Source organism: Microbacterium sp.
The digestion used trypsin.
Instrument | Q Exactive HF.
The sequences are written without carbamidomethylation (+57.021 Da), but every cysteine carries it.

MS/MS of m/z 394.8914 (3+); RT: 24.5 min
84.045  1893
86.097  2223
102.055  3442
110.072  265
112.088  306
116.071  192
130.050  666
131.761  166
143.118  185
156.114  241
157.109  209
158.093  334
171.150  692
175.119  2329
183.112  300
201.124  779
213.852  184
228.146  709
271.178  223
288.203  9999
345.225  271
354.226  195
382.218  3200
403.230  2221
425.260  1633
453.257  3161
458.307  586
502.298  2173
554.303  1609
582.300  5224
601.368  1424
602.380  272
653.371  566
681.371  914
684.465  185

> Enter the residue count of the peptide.
The peptide has 11 residues.

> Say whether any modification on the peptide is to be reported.
Nope.

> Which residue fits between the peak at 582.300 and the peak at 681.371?
The gap amounts to 99.071; the matching residue is valine (V) at residue mass 99.068.

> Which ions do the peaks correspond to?
175.12: y1 +R; 288.20: y2 +I; 403.23: y3 +D; 502.30: y4 +V; 601.37: y5 +V; 228.15: b2 +RA; 382.22: b4 +PG; 453.26: b5 +A; 582.30: b6 +E; 681.37: b7 +V; 157.11: y1-H2O; 158.09: y1-NH3; 271.18: y2-NH3; 354.23: a4; 425.26: a5; 554.30: a6; 653.37: a7; 84.05: imm E-H2O; 86.10: imm L/I; 102.06: imm E; 112.09: imm R-NH3

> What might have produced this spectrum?
#1 RAPGAEVVDIR (near certain, 99%)

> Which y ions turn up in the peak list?
y1, y2, y3, y4 and y5.